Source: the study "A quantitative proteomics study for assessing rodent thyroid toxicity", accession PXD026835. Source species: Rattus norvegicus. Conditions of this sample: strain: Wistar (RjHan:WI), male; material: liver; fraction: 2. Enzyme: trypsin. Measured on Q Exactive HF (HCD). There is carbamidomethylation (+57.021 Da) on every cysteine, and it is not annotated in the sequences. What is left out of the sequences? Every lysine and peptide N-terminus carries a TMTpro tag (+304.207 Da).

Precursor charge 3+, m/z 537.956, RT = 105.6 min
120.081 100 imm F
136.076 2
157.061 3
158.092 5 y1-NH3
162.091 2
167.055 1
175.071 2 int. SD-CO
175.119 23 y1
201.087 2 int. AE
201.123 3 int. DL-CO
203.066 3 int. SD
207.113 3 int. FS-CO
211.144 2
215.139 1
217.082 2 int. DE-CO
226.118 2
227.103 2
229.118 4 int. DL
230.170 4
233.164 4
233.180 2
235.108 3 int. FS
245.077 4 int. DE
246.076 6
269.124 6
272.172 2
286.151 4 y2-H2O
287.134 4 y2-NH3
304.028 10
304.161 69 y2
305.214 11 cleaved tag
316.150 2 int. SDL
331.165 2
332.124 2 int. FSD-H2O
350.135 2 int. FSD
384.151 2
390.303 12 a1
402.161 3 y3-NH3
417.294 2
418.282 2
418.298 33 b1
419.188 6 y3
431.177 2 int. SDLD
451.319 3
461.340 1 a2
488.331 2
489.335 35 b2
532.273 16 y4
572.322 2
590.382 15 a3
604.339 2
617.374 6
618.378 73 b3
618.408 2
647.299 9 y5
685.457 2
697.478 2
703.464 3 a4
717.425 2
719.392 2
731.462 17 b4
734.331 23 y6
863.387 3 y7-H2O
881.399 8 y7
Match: IAELFSDLDER
Probability correct: 99%
PTMs: only the fixed ones | Formula: C65[13C]7H115N15[15N]2O24 | Bonds covered: 10 of 10 | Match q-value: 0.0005 | From protein: Serine (or cysteine) proteinase inhibitor, clade A, member 3C (Serpina3c, A0A0G2JSK1) | Location: 188-198 | Protein's organism: Rattus norvegicus | Neutral mass: 1610.846 Da